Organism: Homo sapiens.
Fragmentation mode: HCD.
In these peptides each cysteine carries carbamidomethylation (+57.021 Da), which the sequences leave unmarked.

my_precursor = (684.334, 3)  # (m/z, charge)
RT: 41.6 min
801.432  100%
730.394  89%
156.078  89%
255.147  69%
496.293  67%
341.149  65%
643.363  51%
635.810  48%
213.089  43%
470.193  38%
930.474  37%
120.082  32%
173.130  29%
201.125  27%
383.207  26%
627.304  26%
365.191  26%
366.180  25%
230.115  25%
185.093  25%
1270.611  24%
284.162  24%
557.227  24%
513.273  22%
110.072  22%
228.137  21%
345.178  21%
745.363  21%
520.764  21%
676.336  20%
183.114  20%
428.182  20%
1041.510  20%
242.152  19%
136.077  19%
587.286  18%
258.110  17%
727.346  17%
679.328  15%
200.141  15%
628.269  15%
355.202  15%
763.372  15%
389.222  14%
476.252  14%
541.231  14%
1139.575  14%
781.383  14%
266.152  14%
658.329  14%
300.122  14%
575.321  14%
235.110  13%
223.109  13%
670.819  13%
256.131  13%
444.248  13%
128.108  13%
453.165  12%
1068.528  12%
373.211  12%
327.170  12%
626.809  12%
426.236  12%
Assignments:
y1: 156.078
y2: 255.147
y3: 383.207
y4: 496.293
y5: 643.363
y6: 730.394
y7: 801.432
y8: 930.474
y10++: 587.286
y11: 1270.611
y11++: 635.810
y12++: 679.328
b2: 201.125
b4: 373.211
b5: 444.248
b8: 781.383
y3-NH3: 366.180
y9-NH3: 1041.510
y9-H2O++: 520.764
y11-H2O++: 626.809
y11-NH3++: 627.304
y12-NH3++: 670.819
b2-H2O: 183.114
b3-H2O: 284.162
b4-H2O: 355.202
b5-H2O: 426.236
b6-H2O: 513.273
b7-H2O: 676.336
b8-H2O: 763.372
a2: 173.130
internal SP: 185.093
internal QV-CO: 200.141
internal PD: 213.089
internal QV: 228.137
internal AAS: 230.115
internal SF: 235.110
internal LQ: 242.152
internal QE: 258.110
internal SPD: 300.122
internal PDQ: 341.149
internal TTAA: 345.178
internal FLQ: 389.222
internal SPDQ: 428.182
internal PDQE: 470.193
internal SFLQ: 476.252
internal PDQEA: 541.231
imm(H): 110.072
imm(F): 120.082
imm(Y): 136.077
Best candidate: VTTAASYSPDQEASFLQVH, probability 99%
Modified residues: none | Chemical formula: C90H135N23O32 | Calculated monoisotopic mass: 2049.9643 Da | Share of listed intensity explained: 86% | Backbone bonds with an ion: 14 of 18 | Source protein: Voltage-dependent calcium channel gamma-4 subunit (CACNG4, Q9UBN1) | Protein's organism: Homo sapiens | Observed mass: 2049.980 Da